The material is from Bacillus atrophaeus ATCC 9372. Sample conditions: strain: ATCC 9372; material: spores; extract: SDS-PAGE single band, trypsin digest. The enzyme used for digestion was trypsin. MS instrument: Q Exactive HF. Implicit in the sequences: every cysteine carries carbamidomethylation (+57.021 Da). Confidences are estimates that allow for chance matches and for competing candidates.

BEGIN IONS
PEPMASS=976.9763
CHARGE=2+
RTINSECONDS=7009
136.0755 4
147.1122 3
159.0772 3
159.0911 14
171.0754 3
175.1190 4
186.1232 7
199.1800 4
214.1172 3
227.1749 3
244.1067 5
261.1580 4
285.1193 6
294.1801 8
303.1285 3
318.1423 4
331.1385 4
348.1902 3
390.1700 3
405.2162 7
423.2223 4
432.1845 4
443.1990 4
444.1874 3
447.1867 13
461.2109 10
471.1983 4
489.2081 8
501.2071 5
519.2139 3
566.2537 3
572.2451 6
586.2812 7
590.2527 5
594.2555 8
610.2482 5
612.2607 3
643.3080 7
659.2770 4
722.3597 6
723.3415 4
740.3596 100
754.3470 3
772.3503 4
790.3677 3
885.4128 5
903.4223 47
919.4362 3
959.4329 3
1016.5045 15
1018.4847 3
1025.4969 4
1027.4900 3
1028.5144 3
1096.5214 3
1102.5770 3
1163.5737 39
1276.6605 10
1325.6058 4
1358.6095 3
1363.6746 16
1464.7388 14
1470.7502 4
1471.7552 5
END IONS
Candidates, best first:
  ASSGWTSIFIYPGYEFK 99%
Chemical formula: C95H129N19O26; Monoisotopic mass: 1951.9356 Da; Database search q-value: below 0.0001; From protein: S-adenosylmethionine:tRNA ribosyltransferase-isomerase (queA, A0ABM5LZB6); Residues: 273-289; Organism: Bacillus atrophaeus; Observed mass: 1951.938 Da; Order not shown by the fragments: A1-S2, S3-G4
Peak annotations:
- 740.3596: y_6+
- 903.4223: y_7+
- 1163.5737: y_9+
- 1016.5045: y_8+
- 1464.7388: y_12+
- 159.0911: immonium W
- 447.1867: int. PGYE
- 461.2109: a_5+
- 1276.6605: y_10+
- 594.2555: int. PGYEF
- 294.1801: y_2+
- 489.2081: b_5+
- 405.2162: y_3-H2O+
- 643.3080: y_5+
- 586.2812: y_4+
- 285.1193: b_4-H2O+
- 572.2451: b_6-H2O+
- 885.4128: y_7-H2O+
- 590.2527: b_6+
- 244.1067: int. GW
- 432.1845: int. SGWT
- 331.1385: int. SGW
- 423.2223: y_3+
- 261.1580: int. IF
- 659.2770: b_7-H2O+
- 136.0755: immonium Y
- 471.1983: b_5-H2O+
- 318.1423: int. YPG
- 790.3677: b_8+
- 919.4362: b_9-H2O+
- 303.1285: b_4+
- 348.1902: int. SIF
- 147.1122: y_1+
- 159.0772: b_2+